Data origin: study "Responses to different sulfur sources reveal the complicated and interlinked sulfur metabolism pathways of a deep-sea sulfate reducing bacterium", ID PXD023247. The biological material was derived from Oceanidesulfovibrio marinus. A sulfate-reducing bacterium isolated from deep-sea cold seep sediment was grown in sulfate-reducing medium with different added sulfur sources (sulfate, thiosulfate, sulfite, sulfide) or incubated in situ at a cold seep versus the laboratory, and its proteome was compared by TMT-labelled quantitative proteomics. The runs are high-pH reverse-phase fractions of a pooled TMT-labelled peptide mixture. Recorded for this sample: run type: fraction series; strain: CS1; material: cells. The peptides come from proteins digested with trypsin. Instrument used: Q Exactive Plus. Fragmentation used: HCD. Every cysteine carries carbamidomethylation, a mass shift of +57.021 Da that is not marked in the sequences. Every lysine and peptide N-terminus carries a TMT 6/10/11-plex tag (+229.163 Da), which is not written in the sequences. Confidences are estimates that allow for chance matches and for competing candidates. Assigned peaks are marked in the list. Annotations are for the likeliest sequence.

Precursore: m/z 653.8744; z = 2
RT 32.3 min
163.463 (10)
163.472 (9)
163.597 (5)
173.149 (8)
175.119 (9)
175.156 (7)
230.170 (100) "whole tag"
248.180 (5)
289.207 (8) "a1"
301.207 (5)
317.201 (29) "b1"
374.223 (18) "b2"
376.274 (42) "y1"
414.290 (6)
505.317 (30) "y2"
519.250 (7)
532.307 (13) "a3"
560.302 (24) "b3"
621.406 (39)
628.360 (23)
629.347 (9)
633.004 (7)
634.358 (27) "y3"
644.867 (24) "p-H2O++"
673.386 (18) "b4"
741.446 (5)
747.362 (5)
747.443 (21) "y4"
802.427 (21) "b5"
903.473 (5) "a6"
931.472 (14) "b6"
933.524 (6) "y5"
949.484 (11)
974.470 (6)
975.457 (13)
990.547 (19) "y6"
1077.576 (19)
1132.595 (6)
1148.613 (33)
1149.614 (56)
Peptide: SGWLEEK [0.99]
Modified residues: only the fixed ones
Monoisotopic mass: 1305.7334 Da
Precursor mass error: +0.6 ppm
Share of listed intensity explained: 58%
Backbone bonds with an ion: 6 of 6
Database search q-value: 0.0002
Protein match: tRNA (N6-threonylcarbamoyladenosine(37)-N6)-methyltransferase TrmO (tsaA, A0A6P1ZCM4)
Location: 140-146
Taxon: Oceanidesulfovibrio marinus